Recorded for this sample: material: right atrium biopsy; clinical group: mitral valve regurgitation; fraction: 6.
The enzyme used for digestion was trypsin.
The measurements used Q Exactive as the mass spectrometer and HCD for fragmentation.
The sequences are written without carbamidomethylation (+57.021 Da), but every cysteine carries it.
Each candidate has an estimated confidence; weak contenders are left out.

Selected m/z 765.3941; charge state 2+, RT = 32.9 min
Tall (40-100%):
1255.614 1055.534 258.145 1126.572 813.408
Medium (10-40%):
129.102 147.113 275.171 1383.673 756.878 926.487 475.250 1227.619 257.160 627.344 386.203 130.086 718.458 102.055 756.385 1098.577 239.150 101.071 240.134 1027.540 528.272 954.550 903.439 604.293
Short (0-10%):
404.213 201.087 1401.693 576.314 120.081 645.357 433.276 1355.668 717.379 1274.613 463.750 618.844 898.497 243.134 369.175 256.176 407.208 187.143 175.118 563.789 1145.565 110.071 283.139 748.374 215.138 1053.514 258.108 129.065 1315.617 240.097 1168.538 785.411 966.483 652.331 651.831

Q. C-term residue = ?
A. Lysine [K].

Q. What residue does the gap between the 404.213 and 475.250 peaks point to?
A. The spacing comes out at 71.037. That corresponds to alanine (A), residue mass 71.037.

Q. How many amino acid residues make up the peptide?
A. Number of residues: 13.

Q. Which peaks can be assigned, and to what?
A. y1 = 147.113 | y2 = 275.171 | y3 = 404.213 | y4 = 475.250 | y5 = 604.293 | y6 = 717.379 | y8 = 903.439 | y10 = 1145.565 | y11 = 1274.613 | b2 = 256.176 | b5 = 627.344 | b7 = 813.408 | b7++ = 407.208 | b8 = 926.487 | b8++ = 463.750 | b9 = 1055.534 | b9++ = 528.272 | b10 = 1126.572 | b10++ = 563.789 | b11 = 1255.614 | b12 = 1383.673 | y1-H2O = 129.102 | y1-NH3 = 130.086 | y2-H2O = 257.160 | y2-NH3 = 258.145 | y3-H2O = 386.203 | b2-NH3 = 239.150 | a7 = 785.411 | a8 = 898.497 | a9 = 1027.540 | a10 = 1098.577 | a11 = 1227.619 | prec-H2O++ = 756.385 | prec-NH3++ = 756.878 | EA internal = 201.087 | EL-CO internal = 215.138 | EQ-H2O internal = 240.097 | EL internal = 243.134 | EQ internal = 258.108 | immonium Q = 101.071 | immonium E = 102.055

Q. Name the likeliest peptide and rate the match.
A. VRELEGELEAEQK - near certain

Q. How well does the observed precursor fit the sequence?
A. The m/z calculates to 765.3939, so the error is +0.2 ppm.

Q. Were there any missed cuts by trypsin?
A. Cleavage did not occur after R2; the total is 1.

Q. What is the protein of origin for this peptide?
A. Myosin-6 (MYH6, P13533), residues 1821 to 1833.